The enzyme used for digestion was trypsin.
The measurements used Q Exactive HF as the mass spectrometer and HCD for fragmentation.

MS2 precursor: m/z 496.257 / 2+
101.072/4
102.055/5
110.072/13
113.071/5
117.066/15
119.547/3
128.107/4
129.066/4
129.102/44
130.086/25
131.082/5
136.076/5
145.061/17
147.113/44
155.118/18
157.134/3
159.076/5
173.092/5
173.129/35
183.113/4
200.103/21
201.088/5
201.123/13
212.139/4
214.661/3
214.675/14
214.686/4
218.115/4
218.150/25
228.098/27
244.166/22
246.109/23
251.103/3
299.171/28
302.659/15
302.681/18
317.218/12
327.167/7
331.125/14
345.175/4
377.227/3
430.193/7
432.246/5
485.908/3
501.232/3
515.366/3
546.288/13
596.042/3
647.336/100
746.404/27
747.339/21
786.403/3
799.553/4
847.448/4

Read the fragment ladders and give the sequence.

The 2+ precursor at m/z 496.257 corresponds to a neutral mass of 990.499 Da.

From the C-terminus, the y series, with water plus one proton (19.018) as its origin:
y1 147.113: +128.095 = K
y2 218.150: +71.037 = A
y3 317.218: +99.068 = V
y4 432.246: +115.028 = D
y5 546.288: +114.042 = N
y6 647.336: +101.048 = T
y7 746.404: +99.068 = V
y8 847.448: +101.044 = T
Gap between the last y ion and the whole peptide (MH+): 144.06 = a gap that may be G + S (this step gives no order)

From the N-terminus, the b series, with one proton (1.007) as its origin:
b2 145.061: +144.054 = a gap that may be G + S (this step gives no order)
b3 246.109: +101.048 = T
b4 345.175: +99.066 = V

Combined: [144.054]TVTNDVAK. These steps give only the mass of each gap.

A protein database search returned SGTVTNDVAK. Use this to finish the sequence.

Gap 144.054 -> SG (144.053)
The peptide's calculated mass is 990.498 Da.

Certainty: 99%
What each peak is:
y1 147.113
y2 218.150
y3 317.218
y4 432.246
y5 546.288
y6 647.336
y7 746.404
y8 847.448
b2 145.061
b3 246.109
b4 345.175
y1-H2O 129.102
y1-NH3 130.086
y2-NH3 201.123
b3-H2O 228.098
b4-H2O 327.167
a2 117.066
a3 218.115
int. GT-CO 131.082
int. GT 159.076
int. TND 331.125
int. VTND 430.193